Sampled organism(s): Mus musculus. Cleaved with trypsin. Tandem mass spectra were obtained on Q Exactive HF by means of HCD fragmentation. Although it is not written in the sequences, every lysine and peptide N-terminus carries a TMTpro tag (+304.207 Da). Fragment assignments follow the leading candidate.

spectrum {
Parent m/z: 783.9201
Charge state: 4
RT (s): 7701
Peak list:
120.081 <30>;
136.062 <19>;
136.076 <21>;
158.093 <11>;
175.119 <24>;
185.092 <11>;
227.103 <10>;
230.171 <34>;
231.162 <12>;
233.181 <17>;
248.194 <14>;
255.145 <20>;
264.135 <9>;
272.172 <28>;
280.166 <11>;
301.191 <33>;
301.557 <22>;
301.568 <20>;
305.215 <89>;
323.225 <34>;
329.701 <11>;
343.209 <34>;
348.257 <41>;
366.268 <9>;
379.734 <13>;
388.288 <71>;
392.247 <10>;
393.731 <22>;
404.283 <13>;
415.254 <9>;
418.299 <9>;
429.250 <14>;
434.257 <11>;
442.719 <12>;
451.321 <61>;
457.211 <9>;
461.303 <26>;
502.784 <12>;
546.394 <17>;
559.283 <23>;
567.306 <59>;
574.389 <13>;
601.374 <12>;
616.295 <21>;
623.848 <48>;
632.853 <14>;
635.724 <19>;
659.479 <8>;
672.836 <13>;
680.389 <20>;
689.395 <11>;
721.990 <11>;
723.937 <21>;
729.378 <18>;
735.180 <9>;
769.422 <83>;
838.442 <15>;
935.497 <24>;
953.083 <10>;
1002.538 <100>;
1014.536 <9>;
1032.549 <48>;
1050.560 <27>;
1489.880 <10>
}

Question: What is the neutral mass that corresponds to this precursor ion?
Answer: 3131.651 Da, i.e. (m/z − 1.00728) × 4.

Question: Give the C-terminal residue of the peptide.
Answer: The residue is arginine (R).

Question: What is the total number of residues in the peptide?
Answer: It contains 22 residues.

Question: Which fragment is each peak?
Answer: 175.119 -> y1 +R | 272.172 -> y2 +P | 343.209 -> y3 +A | 559.283 -> y5 +SE | 769.422 -> y7 +PI | 231.162 -> b1 2+ +R | 442.719 -> b5 2+ | 616.295 -> b8 2+ +AFE | 672.836 -> b9 2+ +L | 729.378 -> b10 2+ +I | 158.093 -> y1-NH3 | 255.145 -> y2-NH3 | 935.497 -> y9-H3PO4 | 1032.549 -> y10-H3PO4 | 601.374 -> b3-H3PO4 | 301.191 -> b3-H3PO4 2+ | 329.701 -> b4-H3PO4 2+ | 393.731 -> b5-H3PO4 2+ | 429.250 -> b6-H3PO4 2+ | 502.784 -> b7-H3PO4 2+ | 567.306 -> b8-H3PO4 2+ | 623.848 -> b9-H3PO4 2+ | 680.389 -> b10-H3PO4 2+ | 953.083 -> b12-H3PO4 2+ | 546.394 -> internal LK | 659.479 -> internal ILK | 120.081 -> immonium F | 305.215 -> tag ion

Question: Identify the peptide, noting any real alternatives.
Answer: {"RAS(ph)GQAFELILKPPS(ph)PISEAPR": "very strong, 99%"}